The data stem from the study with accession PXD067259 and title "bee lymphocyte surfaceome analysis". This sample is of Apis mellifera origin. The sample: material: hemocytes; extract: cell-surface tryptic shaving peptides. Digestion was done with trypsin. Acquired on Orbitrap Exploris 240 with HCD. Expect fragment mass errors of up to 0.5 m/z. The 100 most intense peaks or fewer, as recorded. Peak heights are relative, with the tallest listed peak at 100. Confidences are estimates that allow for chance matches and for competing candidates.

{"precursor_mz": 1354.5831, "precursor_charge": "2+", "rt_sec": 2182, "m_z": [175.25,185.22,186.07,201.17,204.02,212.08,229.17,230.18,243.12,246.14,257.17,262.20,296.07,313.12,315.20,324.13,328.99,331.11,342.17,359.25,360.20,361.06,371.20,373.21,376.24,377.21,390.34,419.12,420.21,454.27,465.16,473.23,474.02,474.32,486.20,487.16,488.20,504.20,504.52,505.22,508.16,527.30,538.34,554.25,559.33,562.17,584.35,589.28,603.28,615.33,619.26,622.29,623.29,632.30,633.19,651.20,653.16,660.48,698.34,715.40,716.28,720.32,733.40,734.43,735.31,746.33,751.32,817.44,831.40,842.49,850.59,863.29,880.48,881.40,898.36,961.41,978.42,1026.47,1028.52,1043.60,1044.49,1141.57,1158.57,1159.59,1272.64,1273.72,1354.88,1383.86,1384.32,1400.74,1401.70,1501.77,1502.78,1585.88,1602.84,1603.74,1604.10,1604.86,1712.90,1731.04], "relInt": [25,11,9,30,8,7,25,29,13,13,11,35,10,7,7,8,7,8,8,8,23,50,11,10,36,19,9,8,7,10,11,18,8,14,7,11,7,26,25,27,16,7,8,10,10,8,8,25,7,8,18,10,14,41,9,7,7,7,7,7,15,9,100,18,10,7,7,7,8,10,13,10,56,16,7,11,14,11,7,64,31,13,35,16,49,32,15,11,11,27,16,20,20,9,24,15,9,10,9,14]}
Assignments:
175.25: y1
262.20: y2
376.24: y3
504.20: y4
632.30: y5
733.40: y6
880.48: y7
1043.60: y8
1158.57: y9
1272.64: y10
1400.74: y11
1501.77: y12
751.32: y12 2+
1602.84: y13
229.17: b2
360.20: b3
589.28: b5
978.42: b8
359.25: y3-NH3
486.20: y4-H2O
615.33: y5-NH3
715.40: y6-H2O
1026.47: y8-NH3
1141.57: y9-NH3
212.08: b2-NH3
342.17: b3-H2O
961.41: b8-NH3
201.17: a2
633.19: y5 isotope
734.43: y6 isotope
881.40: y7 isotope
1044.49: y8 isotope
1159.59: y9 isotope
1273.72: y10 isotope
1401.70: y11 isotope
1502.78: y12 isotope
1603.74: y13 isotope
Putative peptide: DIMNDFNQQTTQNDYFTQQNSR (99%)
Mass error: -1.9 ppm
Explained intensity: 56%
Cleavages seen: 17 of 21
Protein's organism: Apis mellifera
Neutral mass: 2707.152 Da